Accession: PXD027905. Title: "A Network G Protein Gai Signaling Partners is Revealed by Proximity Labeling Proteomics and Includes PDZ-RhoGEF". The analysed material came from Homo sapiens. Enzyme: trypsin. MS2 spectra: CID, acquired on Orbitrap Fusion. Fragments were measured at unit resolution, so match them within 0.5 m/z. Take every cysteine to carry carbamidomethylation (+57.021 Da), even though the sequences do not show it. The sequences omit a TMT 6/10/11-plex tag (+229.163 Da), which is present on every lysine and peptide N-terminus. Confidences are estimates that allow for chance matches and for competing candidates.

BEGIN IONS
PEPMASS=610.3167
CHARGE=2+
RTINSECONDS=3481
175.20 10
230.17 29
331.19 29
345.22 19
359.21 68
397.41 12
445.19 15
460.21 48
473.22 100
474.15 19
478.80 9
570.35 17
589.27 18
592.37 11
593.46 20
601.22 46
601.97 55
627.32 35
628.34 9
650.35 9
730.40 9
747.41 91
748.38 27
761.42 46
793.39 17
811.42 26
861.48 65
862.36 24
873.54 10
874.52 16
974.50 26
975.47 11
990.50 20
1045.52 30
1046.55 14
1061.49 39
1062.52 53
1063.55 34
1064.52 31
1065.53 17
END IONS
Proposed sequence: ENPGPSYAR
Certainty: 99%
Modifications: only the fixed ones
Molecular formula: C50[13C]4H83N14[15N]O17
Precursor error: -0.6 ppm
Explained intensity: 59%
Bonds covered: 7 of 8
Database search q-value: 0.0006
Protein: Actin-like protein 8 (ACTL8, Q9H568)
Residues: 40-48
Taxon: Homo sapiens
Neutral mass: 1218.619 Da
Peaks accounted for:
175.20  y1
331.19  a1
359.21  b1
445.19  a2
473.22  b2
474.15  b2 13C
570.35  b3
601.22  p-H2O²⁺
627.32  b4
628.34  b4 13C
650.35  y6
730.40  y7-NH3
747.41  y7
748.38  y7 13C
793.39  b6-H2O
811.42  b6
861.48  y8
862.36  y8 13C
974.50  b7
975.47  b7 13C
1045.52  b8
1046.55  b8 13C